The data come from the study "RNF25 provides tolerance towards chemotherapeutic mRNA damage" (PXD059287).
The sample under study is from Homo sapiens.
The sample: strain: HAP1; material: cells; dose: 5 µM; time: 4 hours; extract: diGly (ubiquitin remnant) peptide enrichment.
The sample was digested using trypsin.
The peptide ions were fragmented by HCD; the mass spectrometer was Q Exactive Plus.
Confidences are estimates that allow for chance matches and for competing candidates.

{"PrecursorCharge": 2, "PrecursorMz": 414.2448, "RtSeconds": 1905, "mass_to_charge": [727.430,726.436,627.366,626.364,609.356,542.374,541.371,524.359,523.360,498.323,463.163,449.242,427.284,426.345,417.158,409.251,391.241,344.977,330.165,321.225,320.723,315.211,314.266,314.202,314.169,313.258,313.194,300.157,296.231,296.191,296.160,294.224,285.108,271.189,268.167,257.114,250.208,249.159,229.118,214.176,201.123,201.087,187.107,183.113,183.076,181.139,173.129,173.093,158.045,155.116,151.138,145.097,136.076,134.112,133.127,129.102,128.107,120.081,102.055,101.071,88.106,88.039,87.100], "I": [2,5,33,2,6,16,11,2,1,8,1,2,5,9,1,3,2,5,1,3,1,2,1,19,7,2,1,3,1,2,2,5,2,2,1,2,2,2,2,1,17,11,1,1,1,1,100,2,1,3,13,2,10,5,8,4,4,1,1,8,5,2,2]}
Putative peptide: TVEALYK[Label:2H(4)] (confident)
Molecular formula: C38H58[2H]4N8O12; Theoretical neutral mass: 826.4738 Da; Mass error: +1.5 ppm; Cleavages seen: 6 of 6; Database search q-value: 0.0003; Observed mass: 826.475 Da
What each peak is:
* 151.138 = y1
* 314.202 = y2
* 427.284 = y3
* 498.323 = y4
* 627.366 = y5
* 726.436 = y6
* 201.123 = b2
* 330.165 = b3
* 133.127 = y1-H2O
* 134.112 = y1-NH3
* 296.191 = y2-H2O
* 609.356 = y5-H2O
* 183.113 = b2-H2O
* 173.129 = a2
* 173.093 = internal EA-CO
* 183.076 = internal EA-H2O
* 201.087 = internal EA
* 229.118 = internal VE
* 296.160 = internal EAL-H2O
* 300.157 = internal VEA
* 314.169 = internal EAL
* 102.055 = immonium E
* 136.076 = immonium Y